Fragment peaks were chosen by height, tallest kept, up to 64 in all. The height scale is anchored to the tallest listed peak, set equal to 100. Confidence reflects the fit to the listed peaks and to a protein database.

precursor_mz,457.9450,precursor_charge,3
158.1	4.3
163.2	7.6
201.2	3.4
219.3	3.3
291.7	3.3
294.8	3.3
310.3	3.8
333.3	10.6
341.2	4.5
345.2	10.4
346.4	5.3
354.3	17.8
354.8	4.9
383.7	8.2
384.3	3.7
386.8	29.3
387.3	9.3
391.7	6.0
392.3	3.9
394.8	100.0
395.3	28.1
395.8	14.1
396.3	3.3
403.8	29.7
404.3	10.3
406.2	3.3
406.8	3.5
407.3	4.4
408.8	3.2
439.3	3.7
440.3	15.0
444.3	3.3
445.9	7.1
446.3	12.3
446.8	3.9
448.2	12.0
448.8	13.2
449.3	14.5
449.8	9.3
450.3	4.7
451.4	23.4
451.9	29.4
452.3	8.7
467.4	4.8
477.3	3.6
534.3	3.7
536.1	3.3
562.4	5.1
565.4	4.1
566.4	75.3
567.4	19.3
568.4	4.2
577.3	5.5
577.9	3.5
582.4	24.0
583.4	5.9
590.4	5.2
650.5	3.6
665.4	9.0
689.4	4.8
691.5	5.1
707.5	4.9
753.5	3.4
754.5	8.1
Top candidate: [+304.2054]-STLTVDK[+304.2054]
Posterior probability: 0.99
Mods: an iTRAQ 8-plex tag on the N-terminus and an iTRAQ 8-plex tag on K7; Formula: C46[13C]14H106N14[15N]2O19; Calculated monoisotopic mass: 1370.8231 Da; Intensity explained: 46%; Bonds covered: 6 of 6; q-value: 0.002; Observed mass: 1370.813 Da; Residues whose order the peaks leave open: none
Annotated peaks:
* 451.4 = y1
* 566.4 = y2
* 665.4 = y3
* 333.3 = y3^2
* 383.7 = y4^2
* 440.3 = y5^2
* 392.3 = b1
* 707.5 = b4
* 354.3 = b4^2
* 403.8 = b5^2
* 345.2 = b4-18^2
* 394.8 = b5-18^2
* 567.4 = y2 iso1

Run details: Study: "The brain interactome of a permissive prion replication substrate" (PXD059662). Sample from Mus musculus. Experimental condition: material: brain; treatment: in vivo formaldehyde crosslinking (transcardiac perfusion); extract: anti-PrP immunoprecipitation eluate (HuM-D18 Fab), tryptic peptides. Proteins were subjected to digestion with trypsin. These are CID spectra acquired on Orbitrap Fusion. MS2 resolution: low (0.5 m/z tolerance).